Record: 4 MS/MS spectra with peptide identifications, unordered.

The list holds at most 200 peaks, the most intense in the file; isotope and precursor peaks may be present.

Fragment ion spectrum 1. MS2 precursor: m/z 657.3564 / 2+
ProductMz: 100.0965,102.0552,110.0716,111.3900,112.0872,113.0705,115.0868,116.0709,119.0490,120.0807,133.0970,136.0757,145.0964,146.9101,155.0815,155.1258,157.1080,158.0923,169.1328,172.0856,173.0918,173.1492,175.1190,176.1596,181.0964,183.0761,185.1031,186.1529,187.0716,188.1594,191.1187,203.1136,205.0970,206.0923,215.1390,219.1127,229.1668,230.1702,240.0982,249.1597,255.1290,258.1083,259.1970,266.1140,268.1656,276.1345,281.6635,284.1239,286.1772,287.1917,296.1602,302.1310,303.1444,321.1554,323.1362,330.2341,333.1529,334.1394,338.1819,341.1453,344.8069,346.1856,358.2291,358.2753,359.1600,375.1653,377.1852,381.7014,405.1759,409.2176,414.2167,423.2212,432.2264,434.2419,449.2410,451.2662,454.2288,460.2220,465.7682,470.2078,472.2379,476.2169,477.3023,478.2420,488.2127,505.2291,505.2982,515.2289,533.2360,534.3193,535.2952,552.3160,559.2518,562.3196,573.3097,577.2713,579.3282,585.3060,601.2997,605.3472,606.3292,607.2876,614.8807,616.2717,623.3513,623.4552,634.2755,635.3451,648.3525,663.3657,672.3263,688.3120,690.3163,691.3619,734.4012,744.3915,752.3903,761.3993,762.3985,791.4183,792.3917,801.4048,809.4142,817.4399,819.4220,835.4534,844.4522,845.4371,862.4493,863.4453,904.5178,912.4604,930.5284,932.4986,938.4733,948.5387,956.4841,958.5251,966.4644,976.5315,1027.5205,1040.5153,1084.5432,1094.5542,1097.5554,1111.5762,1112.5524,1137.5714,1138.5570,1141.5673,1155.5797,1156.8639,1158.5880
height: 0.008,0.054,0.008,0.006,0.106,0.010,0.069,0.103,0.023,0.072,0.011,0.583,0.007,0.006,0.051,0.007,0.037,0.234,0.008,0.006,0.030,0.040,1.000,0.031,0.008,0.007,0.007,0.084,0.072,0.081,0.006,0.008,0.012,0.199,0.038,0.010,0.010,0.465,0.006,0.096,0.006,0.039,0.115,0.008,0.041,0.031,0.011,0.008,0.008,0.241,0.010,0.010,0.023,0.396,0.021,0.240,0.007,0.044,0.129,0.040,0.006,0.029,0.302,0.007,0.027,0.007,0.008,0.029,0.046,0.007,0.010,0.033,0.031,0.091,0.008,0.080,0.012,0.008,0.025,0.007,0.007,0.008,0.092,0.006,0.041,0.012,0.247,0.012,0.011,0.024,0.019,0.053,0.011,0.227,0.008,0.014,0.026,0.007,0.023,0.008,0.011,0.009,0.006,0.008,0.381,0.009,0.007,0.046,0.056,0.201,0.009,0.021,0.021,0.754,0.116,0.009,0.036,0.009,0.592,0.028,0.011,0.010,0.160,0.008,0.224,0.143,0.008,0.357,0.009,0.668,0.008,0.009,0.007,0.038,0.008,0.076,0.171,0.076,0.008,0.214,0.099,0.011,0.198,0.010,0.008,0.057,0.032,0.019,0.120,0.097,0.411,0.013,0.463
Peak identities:
* 175.12 = y1
* 338.18 = y2
* 451.27 = y3
* 552.32 = y4
* 623.35 = y5
* 752.39 = y6
* 809.41 = y7
* 956.48 = y8
* 1027.52 = y9
* 287.19 = b1
* 358.23 = b2
* 505.30 = b3
* 562.32 = b4
* 691.36 = b5
* 762.40 = b6
* 863.45 = b7
* 976.53 = b8
* 157.11 = y1-H2O
* 158.09 = y1-NH3
* 321.16 = y2-NH3
* 434.24 = y3-NH3
* 606.33 = y5-NH3
* 792.39 = y7-NH3
* 938.47 = y8-H2O
* 744.39 = b6-H2O
* 845.44 = b7-H2O
* 958.53 = b8-H2O
* 259.20 = a1
* 330.23 = a2
* 477.30 = a3
* 663.37 = a5
* 734.40 = a6
* 835.45 = a7
* 948.54 = a8
* 648.35 = prec-H2O++
* 145.10 = internal AT-CO
* 155.08 = internal AT-H2O
* 173.09 = internal AT
* 187.07 = internal GE
* 191.12 = internal AF-CO
* 205.10 = internal FG
* 215.14 = internal TL
* 219.11 = internal AF
* 240.10 = internal GEA-H2O
* 258.11 = internal GEA
* 268.17 = internal ATL-H2O
* 276.13 = internal AFG
* 286.18 = internal ATL
* 334.14 = internal FGE
* 405.18 = internal AFGE
* 449.24 = internal ATLY
* 102.06 = imm E
* 112.09 = imm R-NH3
* 120.08 = imm F
* 136.08 = imm Y
* 230.17 = whole tag
Best hit: (tmt)-GAFGEATLYR
Est. probability: 0.99
Runners-up: none
Error: +0.3 ppm
Precursor neutral mass: 1312.698 Da
Order not shown by the fragments: none

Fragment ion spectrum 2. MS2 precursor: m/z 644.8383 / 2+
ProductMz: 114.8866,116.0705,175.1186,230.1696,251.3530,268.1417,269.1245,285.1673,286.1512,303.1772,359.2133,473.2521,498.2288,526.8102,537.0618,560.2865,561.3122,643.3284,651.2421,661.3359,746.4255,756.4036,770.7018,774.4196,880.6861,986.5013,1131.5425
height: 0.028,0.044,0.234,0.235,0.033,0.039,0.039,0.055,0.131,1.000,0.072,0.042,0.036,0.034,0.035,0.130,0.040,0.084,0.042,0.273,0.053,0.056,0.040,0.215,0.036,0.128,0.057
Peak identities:
* 175.12 = y1
* 303.18 = y2
* 359.21 = b1
* 473.25 = b2
* 560.29 = b3
* 661.34 = b4
* 774.42 = b5
* 986.50 = b7
* 285.17 = y2-H2O
* 286.15 = y2-NH3
* 498.23 = y4-NH3
* 756.40 = b5-H2O
* 746.43 = a5
* 230.17 = whole tag
Best hit: (tmt)-ENSTIPDQR
Est. probability: 0.99
Runners-up: none
Error: -0.1 ppm
Precursor neutral mass: 1287.662 Da
Order not shown by the fragments: P6-D7

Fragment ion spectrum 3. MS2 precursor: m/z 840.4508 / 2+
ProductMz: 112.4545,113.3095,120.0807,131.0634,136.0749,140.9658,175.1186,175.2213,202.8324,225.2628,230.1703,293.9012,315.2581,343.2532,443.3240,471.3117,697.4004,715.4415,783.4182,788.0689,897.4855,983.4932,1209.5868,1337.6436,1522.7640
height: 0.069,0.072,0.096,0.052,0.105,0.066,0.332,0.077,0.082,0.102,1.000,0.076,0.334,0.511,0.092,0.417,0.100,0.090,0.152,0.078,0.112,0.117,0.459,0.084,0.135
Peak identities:
* 175.12 = y1
* 783.42 = y6
* 983.49 = y8
* 1209.59 = y10
* 1337.64 = y11
* 343.25 = b1
* 471.31 = b2
* 697.40 = b4
* 897.49 = b6
* 315.26 = a1
* 120.08 = imm F
* 136.07 = imm Y
* 230.17 = whole tag
Best hit: (tmt)-IQPEAEYQGFLR
Est. probability: 0.90
Runners-up: none
Error: -0.7 ppm
Precursor neutral mass: 1678.887 Da
Order not shown by the fragments: P3-E4, A5-E6, Y7-L11

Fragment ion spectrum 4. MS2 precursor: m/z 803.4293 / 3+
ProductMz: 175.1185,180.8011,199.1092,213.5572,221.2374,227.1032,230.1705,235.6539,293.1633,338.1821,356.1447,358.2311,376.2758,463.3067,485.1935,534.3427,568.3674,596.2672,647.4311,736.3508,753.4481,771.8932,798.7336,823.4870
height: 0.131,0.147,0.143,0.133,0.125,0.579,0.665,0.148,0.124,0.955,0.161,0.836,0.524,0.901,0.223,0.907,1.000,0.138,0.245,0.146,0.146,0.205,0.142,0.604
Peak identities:
* 376.28 = y1
* 463.31 = y2
* 534.34 = y3
* 647.43 = y4
* 358.23 = b1
* 568.37 = b3
* 823.49 = b6
* 736.35 = y11-NH3++
* 199.11 = internal PE-CO
* 227.10 = internal PE
* 356.14 = internal PEE
* 596.27 = internal PSAPEN
* 230.17 = whole tag
Best hit: (tmt)-QPLPSAPENNPEEELASK(tmt)
Est. probability: 0.90
Runners-up: none
Error: +1.0 ppm
Precursor neutral mass: 2407.266 Da
Order not shown by the fragments: P2-L3, P4-A6, P7-E14

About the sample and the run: Derived from Homo sapiens. Proteins were digested with trypsin.